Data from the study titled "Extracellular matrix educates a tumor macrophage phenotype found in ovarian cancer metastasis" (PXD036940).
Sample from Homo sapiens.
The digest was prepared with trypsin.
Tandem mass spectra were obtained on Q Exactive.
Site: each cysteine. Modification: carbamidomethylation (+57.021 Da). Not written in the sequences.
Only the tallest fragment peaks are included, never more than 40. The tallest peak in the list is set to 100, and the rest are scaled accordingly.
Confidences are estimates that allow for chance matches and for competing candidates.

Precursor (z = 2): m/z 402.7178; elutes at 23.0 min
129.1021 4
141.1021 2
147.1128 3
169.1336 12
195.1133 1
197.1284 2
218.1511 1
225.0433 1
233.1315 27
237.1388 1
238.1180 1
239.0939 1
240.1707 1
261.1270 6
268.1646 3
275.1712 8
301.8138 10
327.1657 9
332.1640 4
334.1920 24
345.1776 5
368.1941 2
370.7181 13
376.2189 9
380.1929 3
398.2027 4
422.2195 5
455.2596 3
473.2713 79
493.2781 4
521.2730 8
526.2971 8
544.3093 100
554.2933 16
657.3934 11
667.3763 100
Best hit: M[+15.9949]IAPTGAK [secure, 99%]
Molecular formula: C34H61N9O11S
Calculated monoisotopic mass: 803.4211 Da
Precursor mass error: -0.1 ppm
Share of listed intensity explained: 59%
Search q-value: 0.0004
Taxon: Saccharomyces cerevisiae
Cleavage: one end was not made by the enzyme
Explained peaks: 544.3093: y6; 473.2713: y5; 233.1315: a2; 370.7181: p-CH4SO^2+; 657.3934: y7; 327.1657: APTG internal; 376.2189: y4; 275.1712: y3; 526.2971: y6-H2O; 261.1270: b2; 129.1021: y1-H2O; 332.1640: b3; 455.2596: y5-H2O; 147.1128: y1; 268.1646: b3-CH4SO; 197.1284: b2-CH4SO; 237.1388: y5^2+; 218.1511: y2